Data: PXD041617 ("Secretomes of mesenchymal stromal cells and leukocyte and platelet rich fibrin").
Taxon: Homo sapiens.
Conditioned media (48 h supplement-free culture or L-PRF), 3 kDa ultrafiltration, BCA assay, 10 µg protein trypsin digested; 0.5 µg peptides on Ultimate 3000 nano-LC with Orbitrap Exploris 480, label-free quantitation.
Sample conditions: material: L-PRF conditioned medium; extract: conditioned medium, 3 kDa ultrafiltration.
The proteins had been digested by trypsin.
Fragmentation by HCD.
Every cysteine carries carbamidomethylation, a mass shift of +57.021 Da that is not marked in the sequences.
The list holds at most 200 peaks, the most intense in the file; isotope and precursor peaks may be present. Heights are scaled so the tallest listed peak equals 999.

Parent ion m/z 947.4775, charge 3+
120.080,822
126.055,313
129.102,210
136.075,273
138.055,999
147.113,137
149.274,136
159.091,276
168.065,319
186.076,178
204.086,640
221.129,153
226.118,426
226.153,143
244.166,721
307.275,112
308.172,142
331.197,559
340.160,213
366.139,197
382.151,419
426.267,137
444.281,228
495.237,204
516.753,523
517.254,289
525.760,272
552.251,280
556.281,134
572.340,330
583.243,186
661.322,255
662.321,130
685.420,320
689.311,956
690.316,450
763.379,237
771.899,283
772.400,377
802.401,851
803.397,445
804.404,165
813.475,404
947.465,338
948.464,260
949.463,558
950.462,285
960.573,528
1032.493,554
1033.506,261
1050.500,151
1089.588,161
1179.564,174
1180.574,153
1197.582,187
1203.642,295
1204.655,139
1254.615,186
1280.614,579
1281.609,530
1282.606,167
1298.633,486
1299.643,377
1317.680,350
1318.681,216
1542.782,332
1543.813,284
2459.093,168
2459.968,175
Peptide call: FN[Ammonia-loss]HLGHIFTFTPQNNEFQLQLSPK
Posterior probability: 0.70
Close rivals: anything else 0.30
Fragment annotation: b6 = 689.31; b7 = 802.40; imm. F = 120.08; y2 = 244.17; b11-H2O = 1280.61; y3 = 331.20; b8 = 949.46; b9-H2O = 1032.49; b11-H2O M+1 = 1281.61; b9-H2O^2 = 516.75; b11 = 1298.63; b6 M+1 = 690.32; b7 M+1 = 803.40; internal PQ = 226.12; b3 = 382.15; y7 = 813.48; b11 M+1 = 1299.64; y13^2 M+1 = 772.40; y11 = 1317.68; y13 = 1542.78; y5 = 572.34; y6 = 685.42; y10 = 1203.64; b9-H2O^2 M+1 = 517.25; b8 M+1 = 950.46; y13^2 = 771.90; b5 = 552.25; b9^2 = 525.76; b9-H2O M+1 = 1033.51; a6 = 661.32; y13-NH3^2 = 763.38; y4 = 444.28; y11 M+1 = 1318.68; internal PQN = 340.16; y1-H2O = 129.10; b4 = 495.24; b10 = 1197.58; internal PQNNE = 583.24; b10-H2O = 1179.56; b11-H2O M+2 = 1282.61; b7 M+2 = 804.40; y9 = 1089.59; b10-H2O M+1 = 1180.57; b9 = 1050.50; y2-H2O = 226.15; internal HLG = 308.17; y10 M+1 = 1204.66; y4-H2O = 426.27; y1 = 147.11; a6 M+1 = 662.32